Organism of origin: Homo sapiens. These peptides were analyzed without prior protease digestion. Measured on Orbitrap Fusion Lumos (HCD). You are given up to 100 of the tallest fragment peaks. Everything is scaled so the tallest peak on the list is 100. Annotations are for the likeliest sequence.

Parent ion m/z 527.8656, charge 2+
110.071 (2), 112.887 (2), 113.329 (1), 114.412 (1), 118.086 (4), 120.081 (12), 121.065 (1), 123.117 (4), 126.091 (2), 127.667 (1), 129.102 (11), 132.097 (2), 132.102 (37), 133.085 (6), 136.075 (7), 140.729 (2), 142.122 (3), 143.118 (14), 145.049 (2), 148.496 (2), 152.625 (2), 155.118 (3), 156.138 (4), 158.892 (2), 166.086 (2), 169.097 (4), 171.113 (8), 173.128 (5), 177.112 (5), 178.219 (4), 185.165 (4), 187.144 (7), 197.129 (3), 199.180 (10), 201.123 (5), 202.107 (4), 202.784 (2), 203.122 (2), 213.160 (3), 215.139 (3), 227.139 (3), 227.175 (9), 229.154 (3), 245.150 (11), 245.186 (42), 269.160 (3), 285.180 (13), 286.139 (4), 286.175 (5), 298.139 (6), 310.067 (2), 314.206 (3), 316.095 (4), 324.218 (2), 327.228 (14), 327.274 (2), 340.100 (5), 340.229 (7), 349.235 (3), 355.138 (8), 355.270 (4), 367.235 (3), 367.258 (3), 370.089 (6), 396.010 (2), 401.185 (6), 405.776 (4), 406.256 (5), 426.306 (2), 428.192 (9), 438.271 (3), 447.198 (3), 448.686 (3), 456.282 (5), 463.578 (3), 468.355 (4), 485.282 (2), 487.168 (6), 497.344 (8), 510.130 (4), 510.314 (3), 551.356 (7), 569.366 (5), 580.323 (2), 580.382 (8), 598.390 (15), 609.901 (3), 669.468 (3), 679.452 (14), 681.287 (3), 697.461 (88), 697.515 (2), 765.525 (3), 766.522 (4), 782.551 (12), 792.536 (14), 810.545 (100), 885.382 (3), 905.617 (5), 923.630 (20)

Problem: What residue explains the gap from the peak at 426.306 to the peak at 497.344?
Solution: The step is 71.038; alanine (A) has residue mass 71.037 and matches it.

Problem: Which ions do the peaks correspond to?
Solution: 132.102 y1, 173.128 int TV-CO, 185.165 int VL-CO, 201.123 int TV, 213.160 int VL, 227.175 y2-H2O, 245.186 y2, 314.206 int TVL, 327.274 a3, 340.229 b7-H2O++, 349.235 b7++, 355.270 b3, 405.776 b8++, 426.306 b4, 497.344 b5, 580.382 b6-H2O, 598.390 b6, 669.468 a7, 679.452 b7-H2O, 697.461 b7, 782.551 a8, 792.536 b8-H2O, 810.545 b8, 905.617 b9-H2O, 923.630 b9

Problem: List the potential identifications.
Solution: KLLAATVLLL (prob. 0.99)

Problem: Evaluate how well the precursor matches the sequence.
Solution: Theoretical m/z 527.8654; mass error +0.5 ppm.

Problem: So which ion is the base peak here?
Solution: Ion: b8. m/z: 810.545. Corresponds to the first 8 residues (KLLAATVL), charge 1+.